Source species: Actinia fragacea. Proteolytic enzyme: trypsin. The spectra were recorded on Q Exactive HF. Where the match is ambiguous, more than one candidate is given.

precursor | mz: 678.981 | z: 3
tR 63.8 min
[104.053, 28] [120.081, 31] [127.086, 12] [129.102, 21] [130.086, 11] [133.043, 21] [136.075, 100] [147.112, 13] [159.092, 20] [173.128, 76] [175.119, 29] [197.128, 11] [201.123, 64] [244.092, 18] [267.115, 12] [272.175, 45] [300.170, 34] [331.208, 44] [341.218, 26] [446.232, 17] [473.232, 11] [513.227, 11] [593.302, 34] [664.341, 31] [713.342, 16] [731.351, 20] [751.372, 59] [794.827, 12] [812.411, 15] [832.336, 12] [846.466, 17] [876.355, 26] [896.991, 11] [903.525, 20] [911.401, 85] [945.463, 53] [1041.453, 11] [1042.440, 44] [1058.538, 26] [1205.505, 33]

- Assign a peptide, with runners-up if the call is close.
  TVVTSDAGVYMC[+57.0215]SAFDGVR (99%)

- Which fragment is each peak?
  immonium M = 104.053 | immonium F = 120.081 | immonium C(cam) = 133.043 | immonium Y = 136.075 | a2 = 173.128 | y1 = 175.119 | b2 = 201.123 | int DAG = 244.092 | y3 = 331.208 | y4 = 446.232 | y5 = 593.302 | y6 = 664.341 | b8-H2O = 713.342 | b8 = 731.351 | y7 = 751.372 | b9-H2O = 812.411 | y8 = 911.401 | y9 = 1042.440 | y10 = 1205.505

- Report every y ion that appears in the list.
  y1, y3, y4, y5, y6, y7, y8, y9 and y10.

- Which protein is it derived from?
  Neurogenic locus notch homolog protein 1-like isoform X1 (LOC116305499, A0A6P8IW82, Actinia tenebrosa), residues 271 to 289.

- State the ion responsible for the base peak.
  m/z 136.075 is immonium Y: the immonium ion of tyrosine.

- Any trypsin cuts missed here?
  None.